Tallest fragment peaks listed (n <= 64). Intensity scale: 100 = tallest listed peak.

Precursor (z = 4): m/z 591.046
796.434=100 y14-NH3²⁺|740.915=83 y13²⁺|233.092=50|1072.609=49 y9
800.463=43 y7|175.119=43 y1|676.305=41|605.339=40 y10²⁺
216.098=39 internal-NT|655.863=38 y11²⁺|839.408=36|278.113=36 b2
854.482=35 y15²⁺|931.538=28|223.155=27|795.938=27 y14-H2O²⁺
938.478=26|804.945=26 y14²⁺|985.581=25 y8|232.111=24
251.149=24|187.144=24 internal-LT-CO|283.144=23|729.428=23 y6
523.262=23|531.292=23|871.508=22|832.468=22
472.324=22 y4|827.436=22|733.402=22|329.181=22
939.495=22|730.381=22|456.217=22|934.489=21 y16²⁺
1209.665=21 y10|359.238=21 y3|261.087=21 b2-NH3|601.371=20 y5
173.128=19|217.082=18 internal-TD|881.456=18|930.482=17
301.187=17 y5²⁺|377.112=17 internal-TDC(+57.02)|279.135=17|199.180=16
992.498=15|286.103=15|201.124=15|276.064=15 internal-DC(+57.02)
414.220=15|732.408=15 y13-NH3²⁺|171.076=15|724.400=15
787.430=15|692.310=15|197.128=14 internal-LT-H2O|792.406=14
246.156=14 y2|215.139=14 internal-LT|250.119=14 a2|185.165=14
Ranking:
* YNTDC(+57.02)VQGLTHSK(+57.02)AQEILAR (0.90)
Mods: carbamidomethylation on C5 and carbamidomethylation on K13 | Monoisotopic mass: 2360.1543 Da | Intensity explained: 55% | Backbone bonds with an ion: 16 of 19 | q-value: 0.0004 | Organism: Mus musculus | Neutral mass: 2360.155 Da

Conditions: The biological source of the sample is Mus musculus. The sample: genotype: wild type. enzyme=trypsin. Run on Q Exactive Plus, fragmented with HCD.